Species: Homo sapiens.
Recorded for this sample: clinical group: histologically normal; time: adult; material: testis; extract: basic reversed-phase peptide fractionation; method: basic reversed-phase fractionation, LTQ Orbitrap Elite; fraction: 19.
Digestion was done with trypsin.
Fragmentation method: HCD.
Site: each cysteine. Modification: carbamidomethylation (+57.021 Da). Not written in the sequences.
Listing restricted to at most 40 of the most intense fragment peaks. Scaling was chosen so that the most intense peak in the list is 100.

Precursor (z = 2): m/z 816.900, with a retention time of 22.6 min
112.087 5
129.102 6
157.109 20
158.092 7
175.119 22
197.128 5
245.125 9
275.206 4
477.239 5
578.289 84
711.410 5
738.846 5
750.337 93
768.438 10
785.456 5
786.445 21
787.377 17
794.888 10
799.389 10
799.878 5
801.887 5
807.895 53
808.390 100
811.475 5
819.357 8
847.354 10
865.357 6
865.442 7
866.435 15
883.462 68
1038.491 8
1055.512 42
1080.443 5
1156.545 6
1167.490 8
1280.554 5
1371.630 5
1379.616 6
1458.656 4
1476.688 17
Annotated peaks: y1 at 175.119; y4 at 477.239; y5 at 578.289; y7 at 750.337; y8 at 865.357; y11 at 1080.443; y12 at 1167.490; y13 at 1280.554; y14 at 1379.616; y15 at 1476.688; y15++ at 738.846; b7 at 711.410; b8 at 768.438; b9 at 883.462; b11 at 1055.512; b12 at 1156.545; b14 at 1371.630; b15 at 1458.656; y1-H2O at 157.109; y1-NH3 at 158.092; y2-NH3 at 245.125; y8-H2O at 847.354; b9-H2O at 865.442; b9-NH3 at 866.435; b11-NH3 at 1038.491; parent-H2O++ at 807.895; parent-NH3++ at 808.390; int PV at 197.128; imm R-NH3 at 112.087
Best match: RPVLSGTGN[+0.9840]GDTSQSR, probability 99%
Calculated mass: 1631.7863 Da
Matched intensity: 87%
Organism: Homo sapiens
Precursor neutral mass: 1631.785 Da
Order taken from the database: G6-T7, G10-D11, S13-Q14